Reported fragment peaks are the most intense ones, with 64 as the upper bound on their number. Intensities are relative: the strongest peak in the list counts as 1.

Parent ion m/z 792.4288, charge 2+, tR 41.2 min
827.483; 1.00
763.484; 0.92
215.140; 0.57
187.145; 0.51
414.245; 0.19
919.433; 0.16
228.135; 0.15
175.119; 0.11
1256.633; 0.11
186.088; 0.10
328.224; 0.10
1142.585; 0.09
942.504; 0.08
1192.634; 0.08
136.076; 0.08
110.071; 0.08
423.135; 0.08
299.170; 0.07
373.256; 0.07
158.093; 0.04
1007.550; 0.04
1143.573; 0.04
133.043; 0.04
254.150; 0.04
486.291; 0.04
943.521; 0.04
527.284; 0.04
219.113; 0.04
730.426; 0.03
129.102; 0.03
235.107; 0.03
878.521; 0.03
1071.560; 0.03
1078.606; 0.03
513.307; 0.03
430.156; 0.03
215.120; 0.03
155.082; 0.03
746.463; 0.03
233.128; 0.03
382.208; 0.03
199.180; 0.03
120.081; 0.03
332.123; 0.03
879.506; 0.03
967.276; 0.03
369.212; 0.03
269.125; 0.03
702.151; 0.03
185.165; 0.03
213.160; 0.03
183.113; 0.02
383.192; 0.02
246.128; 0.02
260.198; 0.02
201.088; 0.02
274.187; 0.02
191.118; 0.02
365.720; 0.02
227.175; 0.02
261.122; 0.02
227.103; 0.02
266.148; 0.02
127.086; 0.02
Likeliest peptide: TLINAEDPPM[Oxidation]IVVR [0.99]
Modified residues: oxidation on M10 | Monoisotopic mass: 1582.8389 Da | Precursor mass error: +2.6 ppm | Share of listed intensity explained: 77% | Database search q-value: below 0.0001 | Protein: Ras GTPase-activating-like protein IQGAP1 (Iqgap1, Q9JKF1) | Protein positions: 857-870 | Species: Mus musculus | Neutral mass: 1582.843 Da | Residues whose order the peaks leave open: T1-L2, P9-I11
Ion assignments: y(1) 175.119 | y(2) 274.187 | y(3) 373.256 | y(6) 730.426 | y(7) 827.483 | y(7)^2+ 414.245 | y(8) 942.504 | y(9) 1071.560 | y(10) 1142.585 | y(11) 1256.633 | b(2) 215.140 | b(3) 328.224 | b(5) 513.307 | y(1)-NH3 158.093 | y(7)-CH4SO 763.484 | y(9)-CH4SO 1007.550 | y(11)-CH4SO 1192.634 | a(2) 187.145 | int. IV-CO 185.165 | int. NA 186.088 | int. LI-CO 199.180 | int. AE 201.088 | int. IV 213.160 | int. LI 227.175 | int. IN 228.135 | int. INA 299.170 | int. NAED 430.156

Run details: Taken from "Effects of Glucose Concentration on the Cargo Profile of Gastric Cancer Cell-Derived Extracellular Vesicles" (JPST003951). The sample was taken from Mus musculus. Sample details: strain: GAN-KP gastric cancer cells; material: extracellular vesicles from conditioned medium. Cleavage enzyme: trypsin. Instrument used: Q Exactive.